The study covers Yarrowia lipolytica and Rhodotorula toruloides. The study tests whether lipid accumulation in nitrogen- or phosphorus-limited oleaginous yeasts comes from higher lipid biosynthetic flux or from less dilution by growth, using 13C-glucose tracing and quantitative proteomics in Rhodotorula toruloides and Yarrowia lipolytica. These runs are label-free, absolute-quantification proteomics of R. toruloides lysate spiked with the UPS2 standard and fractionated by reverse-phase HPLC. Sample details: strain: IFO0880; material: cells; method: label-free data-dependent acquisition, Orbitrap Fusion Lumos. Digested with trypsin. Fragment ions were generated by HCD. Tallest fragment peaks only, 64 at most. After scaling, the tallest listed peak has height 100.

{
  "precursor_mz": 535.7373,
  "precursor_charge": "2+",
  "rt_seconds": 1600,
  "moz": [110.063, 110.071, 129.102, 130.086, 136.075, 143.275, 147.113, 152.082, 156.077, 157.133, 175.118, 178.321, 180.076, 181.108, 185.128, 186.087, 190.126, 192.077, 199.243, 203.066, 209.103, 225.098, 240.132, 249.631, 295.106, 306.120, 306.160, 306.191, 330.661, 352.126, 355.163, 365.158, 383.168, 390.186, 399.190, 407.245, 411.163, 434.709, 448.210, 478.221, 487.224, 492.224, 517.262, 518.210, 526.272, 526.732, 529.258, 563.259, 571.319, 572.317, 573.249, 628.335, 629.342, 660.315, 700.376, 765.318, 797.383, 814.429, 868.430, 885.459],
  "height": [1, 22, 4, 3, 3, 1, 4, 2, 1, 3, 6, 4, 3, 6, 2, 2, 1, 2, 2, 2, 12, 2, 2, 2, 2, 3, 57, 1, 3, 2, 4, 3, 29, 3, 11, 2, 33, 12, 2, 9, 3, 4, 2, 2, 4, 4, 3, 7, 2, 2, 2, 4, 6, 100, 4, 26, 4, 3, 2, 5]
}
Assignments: 175.118 [y1 +R]; 306.160 [y2 +M]; 492.224 [y4 +AD]; 563.259 [y5 +A]; 660.315 [y6 +P]; 330.661 [y6²⁺]; 399.190 [y7²⁺ +H]; 434.709 [y8²⁺ +A]; 203.066 [b2 +SD]; 411.163 [b4 +AH]; 765.318 [b8]; 390.186 [y7-H2O²⁺]; 383.168 [a4]; 526.732 [prec-H2O²⁺]; 181.108 [internal-AH-CO]; 209.103 [internal-AH]; 240.132 [internal-PAA]; 355.163 [internal-PAAD]; 110.071 [imm. H]
Possible identities: {"SDAHPAADMR": "99%"}
Molecular formula: C42H67N15O16S | Calculated mass: 1069.4611 Da | Precursor mass error: -1.0 ppm | Bond coverage: 7 of 9 | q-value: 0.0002 | From protein: BY PROTMAP: gi|342319280|gb|EGU11229.1| Serine/arginine repetitive matrix protein 2 [Rhodotorula glutinis ATCC 204091] (FGENESH: predicted gene_1.830, A0A0K3C5K5) | Residues: 165-174 | Species: Rhodotorula toruloides | Measured neutral mass: 1069.460 Da